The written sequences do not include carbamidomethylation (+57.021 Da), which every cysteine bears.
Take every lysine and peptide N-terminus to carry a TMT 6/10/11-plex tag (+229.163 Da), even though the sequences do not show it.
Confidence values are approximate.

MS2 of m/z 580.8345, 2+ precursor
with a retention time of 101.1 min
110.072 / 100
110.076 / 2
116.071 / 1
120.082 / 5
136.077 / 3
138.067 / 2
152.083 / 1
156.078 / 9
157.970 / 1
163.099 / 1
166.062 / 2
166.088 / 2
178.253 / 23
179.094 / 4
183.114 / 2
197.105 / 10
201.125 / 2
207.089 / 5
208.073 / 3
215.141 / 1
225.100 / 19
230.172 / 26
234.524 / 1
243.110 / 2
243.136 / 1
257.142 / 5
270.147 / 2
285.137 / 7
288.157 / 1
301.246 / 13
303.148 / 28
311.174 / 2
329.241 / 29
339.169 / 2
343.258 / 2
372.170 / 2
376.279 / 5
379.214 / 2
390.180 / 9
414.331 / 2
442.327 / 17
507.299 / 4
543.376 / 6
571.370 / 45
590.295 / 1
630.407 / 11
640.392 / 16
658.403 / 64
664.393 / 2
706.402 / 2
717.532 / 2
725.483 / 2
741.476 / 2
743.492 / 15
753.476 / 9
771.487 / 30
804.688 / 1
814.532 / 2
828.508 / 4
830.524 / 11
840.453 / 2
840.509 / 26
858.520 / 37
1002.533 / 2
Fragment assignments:
| m/z | ion |
|---|---|
| 110.072 | imm(H) |
| 658.403 | b4 |
| 571.370 | b3 |
| 858.520 | b6 |
| 771.487 | b5 |
| 329.241 | b1 |
| 303.148 | y2 |
| 840.509 | b6-H2O |
| 230.172 | cleaved tag |
| 225.100 | SH internal |
| 442.327 | b2 |
| 640.392 | b4-H2O |
| 743.492 | a5 |
| 301.246 | a1 |
| 830.524 | a6 |
| 630.407 | a4 |
| 197.105 | SH-CO internal |
| 753.476 | b5-H2O |
| 390.180 | y3 |
| 285.137 | y2-H2O |
| 543.376 | a3 |
| 120.082 | imm(F) |
| 207.089 | SH-H2O internal |
| 372.170 | y3-H2O |
| 414.331 | a2 |
| 270.147 | SLS-H2O internal |
| 201.125 | SL internal |
| 166.088 | y1 |
| 183.114 | SL-H2O internal |
| 243.136 | LE internal |
| 215.141 | LE-CO internal |
| 288.157 | SLS internal |
| 590.295 | y5 |
ID: VLESLSHF
How sure: 99%
PTMs: only the fixed ones
Precursor mass error: +9.0 ppm
Peptide ends: one end was not made by the enzyme
Stretches of unproven order: none

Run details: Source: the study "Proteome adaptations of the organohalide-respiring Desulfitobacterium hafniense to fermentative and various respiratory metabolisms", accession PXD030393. Derived from Desulfitobacterium hafniense DCB-2. Sample details: strain: DCB-2; material: cells; extract: OFF-Gel peptide fraction; fraction: 05. For digestion, trypsin was used. How were the spectra acquired? On Orbitrap Fusion Lumos, using HCD.